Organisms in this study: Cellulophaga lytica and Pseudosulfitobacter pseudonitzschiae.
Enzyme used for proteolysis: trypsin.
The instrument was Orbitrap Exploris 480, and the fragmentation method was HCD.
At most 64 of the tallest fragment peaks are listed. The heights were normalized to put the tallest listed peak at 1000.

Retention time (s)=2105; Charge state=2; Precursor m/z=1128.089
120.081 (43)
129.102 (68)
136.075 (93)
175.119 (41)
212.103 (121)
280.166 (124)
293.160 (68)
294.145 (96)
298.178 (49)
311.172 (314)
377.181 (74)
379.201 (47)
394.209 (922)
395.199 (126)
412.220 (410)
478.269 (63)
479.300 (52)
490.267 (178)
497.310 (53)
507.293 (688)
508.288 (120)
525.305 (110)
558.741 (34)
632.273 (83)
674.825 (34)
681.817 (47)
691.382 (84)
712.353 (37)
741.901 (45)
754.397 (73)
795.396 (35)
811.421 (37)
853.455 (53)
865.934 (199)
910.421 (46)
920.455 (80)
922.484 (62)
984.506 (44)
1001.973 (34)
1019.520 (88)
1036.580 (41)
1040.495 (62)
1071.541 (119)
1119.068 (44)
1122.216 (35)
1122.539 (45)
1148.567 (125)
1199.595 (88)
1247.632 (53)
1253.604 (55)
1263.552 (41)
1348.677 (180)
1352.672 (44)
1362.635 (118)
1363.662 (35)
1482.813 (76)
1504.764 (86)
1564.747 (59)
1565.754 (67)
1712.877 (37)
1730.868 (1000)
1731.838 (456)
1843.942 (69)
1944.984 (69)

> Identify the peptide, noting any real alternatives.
{"NPVTIPEGVTVEVNDNVVTMK": "secure, 99%"}

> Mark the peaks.
129.102 y1-H2O, 212.103 b2, 280.166 internal-PVT-H2O, 293.160 b3-H2O, 294.145 b3-NH3, 298.178 internal-PVT, 311.172 b3, 379.201 y3, 394.209 b4-H2O, 395.199 b4-NH3, 412.220 b4, 478.269 y4, 497.310 a5, 507.293 b5-H2O, 525.305 b5, 691.382 y6, 865.934 y16(2+), 920.455 y8, 922.484 y17(2+), 1019.520 y9, 1119.068 precursor-H2O(2+), 1148.567 y10, 1247.632 y11, 1348.677 y12, 1504.764 y14, 1712.877 y16-H2O, 1730.868 y16, 1843.942 y17, 1944.984 y18

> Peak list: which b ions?
b2, b3, b4 and b5.